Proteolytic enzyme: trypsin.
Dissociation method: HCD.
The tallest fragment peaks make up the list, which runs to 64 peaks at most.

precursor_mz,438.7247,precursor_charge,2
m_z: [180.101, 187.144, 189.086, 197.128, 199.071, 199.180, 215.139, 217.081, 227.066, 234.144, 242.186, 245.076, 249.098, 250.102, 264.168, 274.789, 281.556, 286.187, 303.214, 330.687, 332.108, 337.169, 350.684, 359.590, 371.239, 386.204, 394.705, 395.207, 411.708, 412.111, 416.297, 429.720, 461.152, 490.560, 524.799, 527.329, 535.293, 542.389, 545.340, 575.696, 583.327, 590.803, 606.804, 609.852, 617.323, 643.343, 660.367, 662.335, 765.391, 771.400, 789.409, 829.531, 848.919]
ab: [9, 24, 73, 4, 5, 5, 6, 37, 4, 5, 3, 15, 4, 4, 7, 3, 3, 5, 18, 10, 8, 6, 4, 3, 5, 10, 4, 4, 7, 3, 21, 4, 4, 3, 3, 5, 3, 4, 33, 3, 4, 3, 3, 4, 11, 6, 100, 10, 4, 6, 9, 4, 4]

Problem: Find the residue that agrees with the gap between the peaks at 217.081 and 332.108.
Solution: A difference of 115.027 is observed; it matches aspartate (D), residue mass 115.027.

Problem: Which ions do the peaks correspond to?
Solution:
m/z 660.367: y5
m/z 189.086: a2
m/z 217.081: b2
m/z 545.340: y4
m/z 416.297: y3
m/z 303.214: y2
m/z 245.076: int(ED)
m/z 386.204: y6-H2O 2+
m/z 330.687: y5 2+
m/z 789.409: y6
m/z 332.108: b3
m/z 264.168: y4-H2O 2+
m/z 771.400: y6-H2O
m/z 643.343: y5-NH3
m/z 527.329: y4-H2O
m/z 286.187: y2-NH3
m/z 199.071: b2-H2O
m/z 461.152: b4
m/z 395.207: y6 2+
m/z 429.720: parent-H2O 2+
m/z 227.066: int(ED-H2O)
m/z 242.186: int(LK)

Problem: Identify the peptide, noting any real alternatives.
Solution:
- SEDELKR	98%

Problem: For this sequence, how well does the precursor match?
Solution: The calculated m/z comes out at 438.7247, for an error of 0.0 ppm.